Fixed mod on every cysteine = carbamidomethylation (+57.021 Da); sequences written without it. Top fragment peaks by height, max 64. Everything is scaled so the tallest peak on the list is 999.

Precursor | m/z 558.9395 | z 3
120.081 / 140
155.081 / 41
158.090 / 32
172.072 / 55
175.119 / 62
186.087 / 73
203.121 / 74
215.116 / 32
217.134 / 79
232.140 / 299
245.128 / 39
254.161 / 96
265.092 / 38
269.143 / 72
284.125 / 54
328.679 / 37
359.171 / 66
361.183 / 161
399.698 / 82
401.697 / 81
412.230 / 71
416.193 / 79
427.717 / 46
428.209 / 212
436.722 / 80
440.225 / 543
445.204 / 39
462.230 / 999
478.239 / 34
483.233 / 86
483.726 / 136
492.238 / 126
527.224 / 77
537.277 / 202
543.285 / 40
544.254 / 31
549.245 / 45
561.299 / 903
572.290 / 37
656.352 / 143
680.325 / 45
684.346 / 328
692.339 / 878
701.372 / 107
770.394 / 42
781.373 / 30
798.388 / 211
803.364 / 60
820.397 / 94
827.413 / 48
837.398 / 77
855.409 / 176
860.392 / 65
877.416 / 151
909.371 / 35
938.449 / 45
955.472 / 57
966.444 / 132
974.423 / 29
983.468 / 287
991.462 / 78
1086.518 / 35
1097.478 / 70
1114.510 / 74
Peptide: RPGEPFNGQMVTEGR (prob. 99%)
Formula: C70H111N23O23S
Monoisotopic mass: 1673.7944 Da
Precursor mass error: +1.4 ppm
Cleavages seen: 12 of 14
From protein: Thrombospondin type-1 domain-containing protein 4 (THSD4, Q6ZMP0)
Protein's organism: Homo sapiens
Measured neutral mass: 1673.797 Da
Peak assignments: 462.230 = y(4) | 561.299 = y(5) | 692.339 = y(6) | 440.225 = b(4) | 684.346 = b(6) | 232.140 = y(2) | 983.468 = b(9) | 428.209 = b(8)(2+) | 798.388 = b(7) | 537.277 = b(5) | 855.409 = b(8) | 361.183 = y(3) | 877.416 = y(8) | 656.352 = a(6) | 120.081 = imm(F) | 483.726 = b(9)-17(2+) | 966.444 = b(9)-17 | 492.238 = b(9)(2+) | 254.161 = b(2) | 820.397 = y(7) | 483.233 = b(9)-18(2+) | 399.698 = b(7)(2+) | 401.697 = y(7)-18(2+) | 217.134 = internal-PF-28 | 416.193 = internal-PFNG | 991.462 = y(9) | 837.398 = b(8)-18 | 1114.510 = b(10) | 186.087 = internal-GQ | 269.143 = b(5)(2+) | 412.230 = a(4) | 1097.478 = b(10)-17 | 359.171 = internal-PFN | 860.392 = y(8)-17 | 175.119 = y(1) | 803.364 = y(7)-17 | 955.472 = a(9) | 172.072 = internal-NG | 284.125 = internal-PGE | 827.413 = a(8) | 549.245 = b(10)-17(2+) | 770.394 = a(7) | 155.081 = internal-PG | 543.285 = y(5)-18 | 445.204 = y(4)-17 | 245.128 = internal-PF | 1086.518 = a(10) | 158.090 = y(1)-17 | 215.116 = y(2)-17 | 544.254 = internal-PFNGQ

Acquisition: The sample derives from Homo sapiens. The digest was prepared with trypsin. Precursor fragmentation: HCD.